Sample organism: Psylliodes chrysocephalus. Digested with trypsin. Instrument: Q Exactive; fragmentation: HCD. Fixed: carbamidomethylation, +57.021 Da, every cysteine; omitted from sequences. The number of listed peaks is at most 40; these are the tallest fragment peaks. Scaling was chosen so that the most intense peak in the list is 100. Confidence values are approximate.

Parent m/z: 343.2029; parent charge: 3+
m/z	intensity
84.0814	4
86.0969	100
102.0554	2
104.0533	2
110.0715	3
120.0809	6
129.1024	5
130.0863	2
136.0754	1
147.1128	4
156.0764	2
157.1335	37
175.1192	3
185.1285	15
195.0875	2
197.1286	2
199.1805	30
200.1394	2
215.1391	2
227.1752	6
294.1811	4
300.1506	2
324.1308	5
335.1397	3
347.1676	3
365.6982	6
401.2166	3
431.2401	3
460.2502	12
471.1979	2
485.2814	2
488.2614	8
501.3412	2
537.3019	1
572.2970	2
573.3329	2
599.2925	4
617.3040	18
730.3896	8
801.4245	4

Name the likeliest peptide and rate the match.
IIALEGHFK
Chance of being right: 0.99

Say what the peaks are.
147.1128: y1 | 294.1811: y2 | 431.2401: y3 | 488.2614: y4 | 617.3040: y5 | 730.3896: y6 | 365.6982: y6++ | 801.4245: y7 | 401.2166: y7++ | 227.1752: b2 | 129.1024: y1-H2O | 130.0863: y1-NH3 | 599.2925: y5-H2O | 300.1506: y5-H2O++ | 199.1805: a2 | 157.1335: internal IA-CO | 185.1285: internal IA | 195.0875: internal GH | 324.1308: internal EGH | 471.1979: internal EGHF | 84.0814: K-NH3 immonium | 86.0969: L/I immonium | 102.0554: E immonium | 110.0715: H immonium | 120.0809: F immonium

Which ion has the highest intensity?
At m/z 86.0969: L/I immonium, corresponding to the immonium ion of leucine or isoleucine.

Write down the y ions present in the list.
y1, y2, y3, y4, y5, y6 and y7.